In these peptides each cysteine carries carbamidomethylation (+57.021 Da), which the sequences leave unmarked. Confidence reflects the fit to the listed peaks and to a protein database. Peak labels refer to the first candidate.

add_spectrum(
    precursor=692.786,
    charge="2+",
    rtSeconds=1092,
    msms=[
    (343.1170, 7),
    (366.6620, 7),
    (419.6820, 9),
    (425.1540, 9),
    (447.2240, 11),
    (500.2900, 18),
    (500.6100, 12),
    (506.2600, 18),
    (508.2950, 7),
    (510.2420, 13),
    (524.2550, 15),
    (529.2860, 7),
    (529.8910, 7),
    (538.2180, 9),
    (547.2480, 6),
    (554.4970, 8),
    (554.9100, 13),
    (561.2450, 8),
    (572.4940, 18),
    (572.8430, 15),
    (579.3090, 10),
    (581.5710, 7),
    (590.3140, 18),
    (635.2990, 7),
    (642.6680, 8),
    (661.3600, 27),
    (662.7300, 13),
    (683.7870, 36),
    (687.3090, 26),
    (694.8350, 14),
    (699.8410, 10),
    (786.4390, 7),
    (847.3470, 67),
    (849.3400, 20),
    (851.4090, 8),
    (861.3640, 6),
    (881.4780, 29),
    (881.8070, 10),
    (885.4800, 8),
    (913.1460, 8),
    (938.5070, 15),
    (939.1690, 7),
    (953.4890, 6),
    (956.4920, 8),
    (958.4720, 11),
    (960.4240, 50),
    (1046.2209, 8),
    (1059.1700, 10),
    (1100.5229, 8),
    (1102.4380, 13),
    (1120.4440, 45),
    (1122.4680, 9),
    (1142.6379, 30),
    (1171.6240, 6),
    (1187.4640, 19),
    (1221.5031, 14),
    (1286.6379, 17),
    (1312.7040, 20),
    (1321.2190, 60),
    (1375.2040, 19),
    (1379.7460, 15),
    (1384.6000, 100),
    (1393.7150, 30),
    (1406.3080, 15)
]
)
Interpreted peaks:
| m/z | ion |
|---|---|
| 425.15 | b3 |
| 524.26 | y4 |
| 683.79 | precursor-H2O^2+ |
| 687.31 | y5 |
| 847.35 | y6 |
| 960.42 | y7 |
| 1102.44 | y8-H2O |
| 1120.44 | y8 |
| 1221.50 | y9 |
Best match: YTCICYEGYR
Probability correct: 99%
Formula: C60H85N15O19S2
Calculated mass: 1383.5588 Da
Protein match: Latent-transforming growth factor beta-binding protein 1 (LTBP1, Q14766)
Location: 896-905
Organism: Homo sapiens
Order taken from the database: E7-R10

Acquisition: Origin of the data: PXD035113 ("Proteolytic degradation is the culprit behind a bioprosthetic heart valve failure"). Material from Homo sapiens was analysed. Digestion protease: trypsin. Acquired on maXis.